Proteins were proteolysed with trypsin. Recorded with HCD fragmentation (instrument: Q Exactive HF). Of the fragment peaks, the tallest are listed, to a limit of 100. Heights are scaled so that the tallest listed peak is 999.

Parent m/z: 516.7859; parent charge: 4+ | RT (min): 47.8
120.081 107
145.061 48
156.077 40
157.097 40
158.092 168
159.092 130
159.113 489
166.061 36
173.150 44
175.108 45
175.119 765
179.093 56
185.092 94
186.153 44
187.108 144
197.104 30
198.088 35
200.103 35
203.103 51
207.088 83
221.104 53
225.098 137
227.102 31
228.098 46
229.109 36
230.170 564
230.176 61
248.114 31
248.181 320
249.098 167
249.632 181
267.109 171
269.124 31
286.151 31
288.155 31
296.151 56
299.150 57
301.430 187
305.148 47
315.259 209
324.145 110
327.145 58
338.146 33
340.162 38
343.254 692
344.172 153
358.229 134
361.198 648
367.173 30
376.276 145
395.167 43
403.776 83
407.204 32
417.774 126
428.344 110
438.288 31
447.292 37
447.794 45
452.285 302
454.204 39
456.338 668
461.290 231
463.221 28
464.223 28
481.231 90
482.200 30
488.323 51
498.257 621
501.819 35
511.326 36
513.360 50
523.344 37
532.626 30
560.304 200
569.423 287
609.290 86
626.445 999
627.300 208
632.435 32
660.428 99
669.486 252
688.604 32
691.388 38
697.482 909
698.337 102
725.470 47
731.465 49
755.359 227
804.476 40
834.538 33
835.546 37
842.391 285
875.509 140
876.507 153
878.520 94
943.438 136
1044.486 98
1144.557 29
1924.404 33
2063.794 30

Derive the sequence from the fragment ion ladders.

The neutral mass is 2063.114 Da for the 4+ precursor at m/z 516.7859.

From a start of water plus a proton (19.018), the y ions read from the C-terminal end:
y1 175.119: +156.101 = R
y2 361.198: +186.079 = W
y3 498.257: +137.059 = H
y4 627.300: +129.043 = E
y5 698.337: +71.037 = A
y6 755.359: +57.022 = G
y7 842.391: +87.032 = S
y8 943.438: +101.047 = T
y9 1044.486: +101.048 = T
Between the last y ion and the whole peptide (MH+): 1019.64 = a gap (residues unknown)

With a proton (1.007) as the starting point, the b ladder from the N-terminus reads:
b1 343.254: +342.247 = L/I with the terminal +229.16
b2 456.338: +113.084 = L/I
b3 569.423: +113.085 = L/I
b4 626.445: +57.022 = G
b5 697.482: +71.037 = A
b6 834.538: +137.056 = H

Given the precursor mass, the b ion at 834.538 and the y ion at 1044.486 break bonds that are 186.11 apart: a mass that would fit S + V

These singly charged ions give only part of the sequence: (tmt)-LLLGAH(186.11 Da)TTSGAEHWR. I and L are not distinguished.

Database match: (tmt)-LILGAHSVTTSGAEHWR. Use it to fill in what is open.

186.11: SV, 186.100 by calculation
The peptide's calculated mass is 2063.112 Da.

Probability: 99%
Annotated peaks: b4 (626.445), b5 (697.482), y1 (175.119), b1 (343.254), b2 (456.338), y2 (361.198), y3 (498.257), tag ion (230.170), int. SV-CO (159.113), b7-H2O++ (452.285), b3 (569.423), y7 (842.391), a5 (669.486), b7++ (461.290), y6 (755.359), a1 (315.259), y4 (627.300), y3++ (249.632), int. EH (267.109), y1-NH3 (158.092), int. EH-H2O (249.098), y2-NH3 (344.172), int. SV (187.108), int. HS (225.098), y8 (943.438), immonium W (159.092), b6++ (417.774), a2 (428.344), int. HW (324.145), y5 (698.337), y9 (1044.486), int. TT-H2O (185.092), y3-NH3 (481.231), y4-H2O (609.290), int. HS-H2O (207.088), int. HW-CO (296.151), int. TT (203.103), int. SG (145.061), y4-H2O++ (305.148), int. TT-CO (175.108), int. GAEH (395.167), b8-H2O++ (501.819), int. AEH (338.146), b6 (834.538), int. SVT (288.155), int. HS-CO (197.104), y8-H2O++ (463.221)